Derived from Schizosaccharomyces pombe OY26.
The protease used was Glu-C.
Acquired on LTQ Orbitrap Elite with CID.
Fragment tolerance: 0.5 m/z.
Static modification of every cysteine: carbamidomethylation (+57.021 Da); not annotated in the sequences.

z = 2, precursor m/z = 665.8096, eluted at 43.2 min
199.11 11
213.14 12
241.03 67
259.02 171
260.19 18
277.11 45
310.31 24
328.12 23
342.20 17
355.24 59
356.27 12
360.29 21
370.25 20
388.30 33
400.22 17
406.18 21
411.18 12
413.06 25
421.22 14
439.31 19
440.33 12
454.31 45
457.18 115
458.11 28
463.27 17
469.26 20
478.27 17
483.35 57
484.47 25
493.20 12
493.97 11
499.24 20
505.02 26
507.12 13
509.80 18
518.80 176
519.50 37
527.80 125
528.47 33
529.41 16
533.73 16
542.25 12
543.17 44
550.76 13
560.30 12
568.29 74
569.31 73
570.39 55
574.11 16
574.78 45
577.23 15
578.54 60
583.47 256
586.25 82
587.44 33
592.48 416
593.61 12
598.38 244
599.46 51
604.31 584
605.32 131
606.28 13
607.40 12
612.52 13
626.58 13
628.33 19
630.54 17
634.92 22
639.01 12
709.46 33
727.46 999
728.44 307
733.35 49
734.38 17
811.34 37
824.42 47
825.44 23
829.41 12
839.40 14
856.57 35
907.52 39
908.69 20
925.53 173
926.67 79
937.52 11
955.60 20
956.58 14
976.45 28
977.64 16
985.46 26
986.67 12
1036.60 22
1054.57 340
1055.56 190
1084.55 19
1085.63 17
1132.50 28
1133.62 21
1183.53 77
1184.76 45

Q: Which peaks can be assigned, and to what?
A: 277.11 is y2 +EE; 406.18 is y3 +E; 604.31 is y5 +PT; 733.35 is y6 +E; 976.45 is y9 +GAD; 1132.50 is y10 +R; 355.24 is b3 +VVR; 483.35 is b5 +GA; 598.38 is b6 +D; 727.46 is b7 +E; 824.42 is b8 +P; 925.53 is b9 +T; 1054.57 is b10 +E; 527.80 is b10²⁺; 1183.53 is b11 +E; 592.48 is b11²⁺; 586.25 is y5-H2O; 709.46 is b7-H2O; 907.52 is b9-H2O; 1036.60 is b10-H2O; 518.80 is b10-H2O²⁺; 583.47 is b11-H2O²⁺; 356.27 is b3 iso1; 484.47 is b5 iso1; 587.44 is y5-H2O iso1; 599.46 is b6 iso1; 605.32 is y5 iso1; 728.44 is b7 iso1; 734.38 is y6 iso1; 825.44 is b8 iso1; 908.69 is b9-H2O iso1; 926.67 is b9 iso1; 977.64 is y9 iso1; 1055.56 is b10 iso1; 1133.62 is y10 iso1

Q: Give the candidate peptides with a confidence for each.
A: VVRGADEPTEEE
Probability correct: 99%

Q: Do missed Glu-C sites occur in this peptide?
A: 2 skipped, after E10 and E11.

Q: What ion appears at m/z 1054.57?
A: The peak at m/z 1054.57 is b10: the first 10 residues (VVRGADEPTE), charge 1+.

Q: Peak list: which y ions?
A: y2, y3, y5, y6, y9 and y10.